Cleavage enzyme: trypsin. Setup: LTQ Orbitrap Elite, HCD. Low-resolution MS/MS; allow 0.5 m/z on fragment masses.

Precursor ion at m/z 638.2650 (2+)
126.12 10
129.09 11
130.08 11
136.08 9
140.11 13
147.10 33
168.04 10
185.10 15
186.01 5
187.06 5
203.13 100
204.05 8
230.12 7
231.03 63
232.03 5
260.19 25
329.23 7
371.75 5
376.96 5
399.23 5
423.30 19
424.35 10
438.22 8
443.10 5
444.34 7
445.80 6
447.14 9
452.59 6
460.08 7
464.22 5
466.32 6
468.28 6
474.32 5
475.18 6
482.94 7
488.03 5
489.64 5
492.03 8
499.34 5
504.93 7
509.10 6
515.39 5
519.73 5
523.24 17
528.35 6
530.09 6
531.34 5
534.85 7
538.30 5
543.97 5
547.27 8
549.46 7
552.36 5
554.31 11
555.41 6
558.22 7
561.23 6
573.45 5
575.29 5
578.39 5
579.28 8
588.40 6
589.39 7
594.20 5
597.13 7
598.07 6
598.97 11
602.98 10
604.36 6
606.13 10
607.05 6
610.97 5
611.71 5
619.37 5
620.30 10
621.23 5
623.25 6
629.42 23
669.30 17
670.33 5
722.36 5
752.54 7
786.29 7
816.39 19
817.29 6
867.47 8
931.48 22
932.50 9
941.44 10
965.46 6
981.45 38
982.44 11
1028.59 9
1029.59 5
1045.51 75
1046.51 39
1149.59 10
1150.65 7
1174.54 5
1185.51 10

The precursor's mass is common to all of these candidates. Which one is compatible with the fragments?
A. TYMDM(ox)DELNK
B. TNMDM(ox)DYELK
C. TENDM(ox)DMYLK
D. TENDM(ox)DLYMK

Choice C, TENDM(ox)DMYLK. Matches among the b and y ions: 2 for A, 4 for B, 15 for C and 13 for D.

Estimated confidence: near certain
What each peak is:
m/z 129.09: y1-H2O
m/z 130.08: y1-NH3
m/z 136.08: immonium Y
m/z 147.10: y1
m/z 203.13: a2
m/z 231.03: b2
m/z 260.19: y2
m/z 423.30: y3
m/z 443.10: b4-NH3
m/z 523.24: y8++
m/z 554.31: y4
m/z 629.42: precursor-H2O++
m/z 669.30: y5
m/z 670.33: y5 13C
m/z 722.36: b6
m/z 816.39: y6
m/z 817.29: y6 13C
m/z 931.48: y7
m/z 932.50: y7 13C
m/z 1045.51: y8
m/z 1046.51: y8 13C
m/z 1174.54: y9